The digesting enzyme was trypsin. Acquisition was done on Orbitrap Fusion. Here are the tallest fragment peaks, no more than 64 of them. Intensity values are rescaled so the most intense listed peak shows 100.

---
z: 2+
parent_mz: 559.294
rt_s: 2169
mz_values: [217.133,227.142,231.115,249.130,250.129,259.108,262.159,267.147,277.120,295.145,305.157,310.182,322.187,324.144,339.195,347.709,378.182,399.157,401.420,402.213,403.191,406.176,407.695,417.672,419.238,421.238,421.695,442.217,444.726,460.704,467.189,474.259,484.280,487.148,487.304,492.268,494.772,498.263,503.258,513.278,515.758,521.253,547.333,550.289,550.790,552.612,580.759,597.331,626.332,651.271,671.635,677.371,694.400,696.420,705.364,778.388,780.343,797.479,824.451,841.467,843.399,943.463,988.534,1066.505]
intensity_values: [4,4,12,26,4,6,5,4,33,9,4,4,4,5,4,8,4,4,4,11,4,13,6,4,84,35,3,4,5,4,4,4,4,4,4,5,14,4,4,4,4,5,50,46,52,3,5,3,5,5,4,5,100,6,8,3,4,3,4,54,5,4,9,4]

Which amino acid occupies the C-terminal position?
Arginine, i.e. R.

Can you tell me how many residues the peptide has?
The peptide is 8 residues long.

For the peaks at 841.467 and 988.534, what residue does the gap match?
The observed gap, 147.067, agrees with the residue mass of phenylalanine (F), 147.068.

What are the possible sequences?
  EFFFKPFR (confidence 99%)

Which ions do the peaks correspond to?
y5 694.400, y3 419.238, y6 841.467, p-H2O++ iso1 550.790, y4 547.333, p-H2O++ 550.289, y6++ 421.238, b2 277.120, y7++ 494.772, b3-H2O 406.176, y3-NH3 402.213, FF internal 295.145, y7 988.534, y5++ 347.709, b2-H2O 259.108, y5-NH3 677.371, y2-NH3 305.157, y2 322.187, y6-NH3 824.451, FF-CO internal 267.147, b7 943.463, y5-NH3++ 339.195, b6-H2O 778.388

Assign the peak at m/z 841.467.
The annotation at m/z 841.467 is y6, which stands for the last 6 residues (FFKPFR), charge 1+.